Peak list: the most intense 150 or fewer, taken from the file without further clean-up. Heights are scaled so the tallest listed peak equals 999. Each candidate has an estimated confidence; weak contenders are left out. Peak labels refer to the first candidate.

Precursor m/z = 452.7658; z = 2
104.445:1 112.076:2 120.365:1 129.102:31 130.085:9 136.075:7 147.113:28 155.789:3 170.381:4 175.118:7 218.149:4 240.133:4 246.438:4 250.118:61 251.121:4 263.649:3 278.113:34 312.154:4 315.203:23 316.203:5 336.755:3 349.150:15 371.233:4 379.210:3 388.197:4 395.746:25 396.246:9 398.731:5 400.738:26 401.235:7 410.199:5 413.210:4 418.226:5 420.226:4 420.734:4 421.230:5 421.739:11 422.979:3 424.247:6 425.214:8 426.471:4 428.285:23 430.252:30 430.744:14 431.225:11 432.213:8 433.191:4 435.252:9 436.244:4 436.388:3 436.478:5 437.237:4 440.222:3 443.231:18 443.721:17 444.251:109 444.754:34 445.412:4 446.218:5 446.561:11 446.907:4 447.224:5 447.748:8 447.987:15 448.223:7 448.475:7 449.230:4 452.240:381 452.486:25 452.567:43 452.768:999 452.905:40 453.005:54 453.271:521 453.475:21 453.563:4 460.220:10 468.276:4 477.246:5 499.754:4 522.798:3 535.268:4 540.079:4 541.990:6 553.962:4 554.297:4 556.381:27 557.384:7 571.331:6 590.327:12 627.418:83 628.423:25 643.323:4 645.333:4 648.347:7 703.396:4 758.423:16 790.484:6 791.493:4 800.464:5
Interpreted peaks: 147.113 is y1 +K; 218.149 is y2 +A; 315.203 is y3 +P; 428.285 is y4 +L; 556.381 is y5 +K; 627.418 is y6 +A; 790.484 is y7 +Y; 395.746 is y7^2+; 278.113 is b2 +NY; 349.150 is b3 +A; 477.246 is b4 +K; 590.327 is b5 +L; 758.423 is b7 +PA; 129.102 is y1-18; 130.085 is y1-17; 460.220 is b4-17; 250.118 is a2; 444.251 is precursor-17^2+; 452.768 is precursor^2+; 136.075 is Imm-Y; 251.121 is a2 M+1; 316.203 is y3 M+1; 396.246 is y7^2+ M+1; 444.754 is precursor-17^2+ M+1; 453.271 is precursor^2+ M+1; 557.384 is y5 M+1; 628.423 is y6 M+1; 791.493 is y7 M+1
Assignment: NYAKLPAK
P(correct): 0.99
Monoisotopic mass: 903.5178 Da; Precursor mass error: -0.8 ppm; Neutral mass: 903.517 Da; Order taken from the database: none

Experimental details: Sample conditions: run type: standard. Peptide fragmentation: HCD. Sample: chemically synthesised peptides.